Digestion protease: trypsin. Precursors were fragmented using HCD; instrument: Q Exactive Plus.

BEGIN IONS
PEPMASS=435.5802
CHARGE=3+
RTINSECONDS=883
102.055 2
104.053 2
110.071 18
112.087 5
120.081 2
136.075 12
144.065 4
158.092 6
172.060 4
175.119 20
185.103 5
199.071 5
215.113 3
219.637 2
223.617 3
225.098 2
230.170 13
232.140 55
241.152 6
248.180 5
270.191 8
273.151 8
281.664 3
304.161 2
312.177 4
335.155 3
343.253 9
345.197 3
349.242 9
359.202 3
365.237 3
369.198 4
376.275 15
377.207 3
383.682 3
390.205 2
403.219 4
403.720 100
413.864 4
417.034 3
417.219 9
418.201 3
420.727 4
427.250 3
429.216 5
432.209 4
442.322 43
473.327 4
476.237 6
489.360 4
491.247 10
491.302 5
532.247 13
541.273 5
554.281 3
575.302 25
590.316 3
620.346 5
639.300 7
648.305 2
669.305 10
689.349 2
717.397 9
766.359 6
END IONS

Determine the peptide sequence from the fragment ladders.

The precursor ion (m/z 435.5802, charge 3+) has a neutral mass of 1303.719 Da.

y ions in order from the C-terminus, measured from water plus a proton (19.018):
y1 175.119: +156.101 = R
y3 417.219: +242.100 = a mass that would fit N + Q
y4 532.247: +115.028 = D
y5 669.305: +137.058 = H
y6 766.359: +97.054 = P
From: last y ion; to: whole peptide (MH+); difference: 538.37 = an unassigned stretch

b series (read from the N-terminus; start 1.007, a proton):
b1 343.253: +342.246 = L/I with the terminal +229.16
b2 442.322: +99.069 = V

Joining the ladders at b 442.322 and y 766.359: 97.05 = P

From these steps alone: [+229.1629]-LVPPHD[242.100 Da]R. Each L may be isoleucine.

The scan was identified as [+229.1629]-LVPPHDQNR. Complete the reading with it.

Gap 242.100 -> QN (242.102)
Peptide mass: 1303.720 Da (calculated).

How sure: confident
Peak identities: y1 at 175.119, y3 at 417.219, y4 at 532.247, y5 at 669.305, y5++ at 335.155, y6 at 766.359, y6++ at 383.682, y7++ at 432.209, b1 at 343.253, b2 at 442.322, y1-NH3 at 158.092, immonium H at 110.071, immonium R-NH3 at 112.087, whole tag at 230.170